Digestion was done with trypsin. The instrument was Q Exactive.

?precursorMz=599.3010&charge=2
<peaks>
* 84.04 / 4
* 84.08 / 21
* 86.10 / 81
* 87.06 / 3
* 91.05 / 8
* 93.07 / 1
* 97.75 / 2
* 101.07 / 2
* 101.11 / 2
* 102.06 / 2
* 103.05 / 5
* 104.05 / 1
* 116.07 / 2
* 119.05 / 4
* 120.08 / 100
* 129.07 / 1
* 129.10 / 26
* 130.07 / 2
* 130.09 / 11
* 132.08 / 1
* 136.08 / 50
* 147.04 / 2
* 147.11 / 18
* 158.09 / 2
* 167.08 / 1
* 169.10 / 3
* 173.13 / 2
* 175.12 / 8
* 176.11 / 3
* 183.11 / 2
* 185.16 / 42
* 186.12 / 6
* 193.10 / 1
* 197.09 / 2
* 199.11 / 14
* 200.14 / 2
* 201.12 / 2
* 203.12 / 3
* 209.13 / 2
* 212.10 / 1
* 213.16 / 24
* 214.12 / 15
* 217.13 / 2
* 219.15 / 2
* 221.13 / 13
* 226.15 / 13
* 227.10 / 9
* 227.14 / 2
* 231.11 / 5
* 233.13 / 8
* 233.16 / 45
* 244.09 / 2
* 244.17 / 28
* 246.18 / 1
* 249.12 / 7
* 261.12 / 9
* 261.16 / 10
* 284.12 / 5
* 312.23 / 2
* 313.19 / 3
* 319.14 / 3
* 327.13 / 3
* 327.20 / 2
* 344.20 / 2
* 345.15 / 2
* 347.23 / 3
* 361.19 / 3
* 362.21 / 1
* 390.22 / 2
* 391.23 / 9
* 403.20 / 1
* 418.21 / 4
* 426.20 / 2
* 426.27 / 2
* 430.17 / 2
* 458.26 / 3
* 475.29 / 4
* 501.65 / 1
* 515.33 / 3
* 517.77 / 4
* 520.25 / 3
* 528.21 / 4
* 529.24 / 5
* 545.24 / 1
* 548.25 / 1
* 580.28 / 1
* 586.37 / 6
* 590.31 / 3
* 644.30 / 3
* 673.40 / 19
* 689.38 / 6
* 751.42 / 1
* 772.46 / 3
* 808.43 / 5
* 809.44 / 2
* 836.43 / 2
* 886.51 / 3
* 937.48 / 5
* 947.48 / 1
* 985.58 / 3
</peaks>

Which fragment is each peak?
147.11 y1 +K
244.17 y2 +P
391.23 y3 +F
751.42 y6 +FNV
808.43 y7 +G
937.48 y8 +E
517.77 y9^2 +P
261.12 b2 +YP
129.10 y1-H2O
130.09 y1-NH3
226.15 y2-H2O
227.14 y2-NH3
233.13 a2
284.12 internal PEG
319.14 internal GFN
344.20 internal VFP
361.19 internal FNV
418.21 internal GFNV
545.24 internal PEGFN
644.30 internal PEGFNV
84.04 immonium E-H2O
84.08 immonium K-NH3
87.06 immonium N
101.11 immonium K
102.06 immonium E
120.08 immonium F
136.08 immonium Y

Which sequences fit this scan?
YPEGFNVFPK (very strong, 99%)
Probably co-isolated: VIVNVSALNIR, charge 2, m/z 599.37; its peaks: y1 175.12, b2 213.16, b3 312.23, b4 426.27, y4 515.33, y5 586.37, y6 673.40, y7 772.46, y8 886.51, y9 985.58